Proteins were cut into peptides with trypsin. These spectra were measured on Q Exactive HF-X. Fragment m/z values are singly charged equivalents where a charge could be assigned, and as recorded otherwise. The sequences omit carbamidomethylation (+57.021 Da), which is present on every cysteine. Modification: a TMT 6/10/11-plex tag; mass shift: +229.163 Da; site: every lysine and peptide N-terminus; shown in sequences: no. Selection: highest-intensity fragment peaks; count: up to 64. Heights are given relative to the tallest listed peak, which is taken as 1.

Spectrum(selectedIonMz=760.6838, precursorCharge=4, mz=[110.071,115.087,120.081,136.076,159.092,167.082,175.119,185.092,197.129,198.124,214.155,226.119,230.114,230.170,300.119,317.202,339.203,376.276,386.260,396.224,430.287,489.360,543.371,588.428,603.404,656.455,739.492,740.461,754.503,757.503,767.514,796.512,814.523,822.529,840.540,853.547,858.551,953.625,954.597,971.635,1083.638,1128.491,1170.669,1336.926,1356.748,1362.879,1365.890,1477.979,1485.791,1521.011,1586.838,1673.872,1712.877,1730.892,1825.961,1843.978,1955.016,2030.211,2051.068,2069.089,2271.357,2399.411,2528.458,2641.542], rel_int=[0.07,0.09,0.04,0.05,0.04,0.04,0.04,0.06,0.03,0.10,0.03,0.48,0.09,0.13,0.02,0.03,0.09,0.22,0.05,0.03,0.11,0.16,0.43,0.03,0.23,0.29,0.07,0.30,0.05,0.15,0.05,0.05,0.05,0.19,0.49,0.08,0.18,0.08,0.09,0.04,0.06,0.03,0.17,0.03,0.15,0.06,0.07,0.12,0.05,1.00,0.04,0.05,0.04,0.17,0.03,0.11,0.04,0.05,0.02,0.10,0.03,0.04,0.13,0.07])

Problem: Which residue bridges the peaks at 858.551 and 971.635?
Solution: With a residue mass of 113.084, leucine or isoleucine (L/I) matches the gap of 113.084.

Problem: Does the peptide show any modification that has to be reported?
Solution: No.

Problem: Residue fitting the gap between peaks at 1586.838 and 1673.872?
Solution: The gap amounts to 87.034; the matching residue is serine (S) at residue mass 87.032.

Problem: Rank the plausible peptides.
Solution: SLLLTTIPQIGSTEWSETLHNLK, probability 99%

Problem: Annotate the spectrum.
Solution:
- immonium H, 110.071
- immonium W, 159.092
- internal-PQ-CO, 198.124
- internal-PQ, 226.119
- intact tag, 230.170
- b1, 317.202
- internal-IPQ, 339.203
- y1, 376.276
- internal-PQIG, 396.224
- b2, 430.287
- y2, 489.360
- b3, 543.371
- y3, 603.404
- b4, 656.455
- b5-H2O, 739.492
- y4, 740.461
- b5, 757.503
- b6-H2O, 840.540
- y5, 853.547
- b6, 858.551
- b7-H2O, 953.625
- y6, 954.597
- b7, 971.635
- y7, 1083.638
- y8, 1170.669
- y9, 1356.748
- y10, 1485.791
- y11, 1586.838
- y12, 1673.872
- y13-H2O, 1712.877
- y13, 1730.892
- y14-H2O, 1825.961
- y14, 1843.978
- y15-NH3, 1955.016
- y16-H2O, 2051.068
- y16, 2069.089

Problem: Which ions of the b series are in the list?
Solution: b1, b2, b3, b4, b5, b6 and b7.

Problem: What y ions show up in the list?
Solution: y1, y2, y3, y4, y5, y6, y7, y8, y9, y10, y11, y12, y13, y14 and y16.

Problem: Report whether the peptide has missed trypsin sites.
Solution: The peptide contains none.

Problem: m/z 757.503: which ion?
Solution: m/z 757.503 is labelled b5, which refers to the first 5 residues (SLLLT), charge 1+.